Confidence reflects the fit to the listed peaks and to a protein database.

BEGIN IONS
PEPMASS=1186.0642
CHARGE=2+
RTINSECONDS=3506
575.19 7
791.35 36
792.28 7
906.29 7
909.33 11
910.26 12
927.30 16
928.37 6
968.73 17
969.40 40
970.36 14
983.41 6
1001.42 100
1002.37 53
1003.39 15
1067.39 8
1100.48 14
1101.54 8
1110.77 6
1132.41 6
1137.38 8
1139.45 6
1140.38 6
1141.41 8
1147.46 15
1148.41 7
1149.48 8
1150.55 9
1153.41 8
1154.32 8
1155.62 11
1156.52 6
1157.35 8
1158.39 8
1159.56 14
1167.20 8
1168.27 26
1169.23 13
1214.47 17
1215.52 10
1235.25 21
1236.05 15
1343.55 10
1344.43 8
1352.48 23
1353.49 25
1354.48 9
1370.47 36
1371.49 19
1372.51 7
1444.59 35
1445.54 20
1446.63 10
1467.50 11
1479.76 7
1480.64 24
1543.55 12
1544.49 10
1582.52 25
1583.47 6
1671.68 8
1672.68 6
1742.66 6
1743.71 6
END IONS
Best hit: ENANEAAQVTENVPESIVEEAK (90%)
Share of listed intensity explained: 55%
Measured neutral mass: 2370.114 Da
Explained peaks: 1001.42 [y9], 1002.37 [y9 M+1], 1370.47 [b13], 1444.59 [y13], 1353.49 [b13-NH3], 1352.48 [b13-H2O], 1445.54 [y13 M+1], 1371.49 [b13 M+1], 1214.47 [y11], 927.30 [b9], 1100.48 [y10], 1543.55 [y14], 910.26 [b9-NH3], 909.33 [b9-H2O], 1467.50 [b14], 1215.52 [y11 M+1], 1343.55 [y12], 1544.49 [y14 M+1], 1354.48 [b13-NH3 M+1], 1157.35 [b11], 1344.43 [y12 M+1], 1101.54 [y10 M+1], 1671.68 [y15], 575.19 [y5], 1139.45 [b11-H2O], 1672.68 [y15 M+1], 928.37 [b9 M+1], 1743.71 [y16 M+1], 983.41 [y9-H2O], 1742.66 [y16]

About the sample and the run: Protein cleavage by trypsin. Peptides were fragmented with CID. The fragment scans are low resolution (about ±0.5 m/z).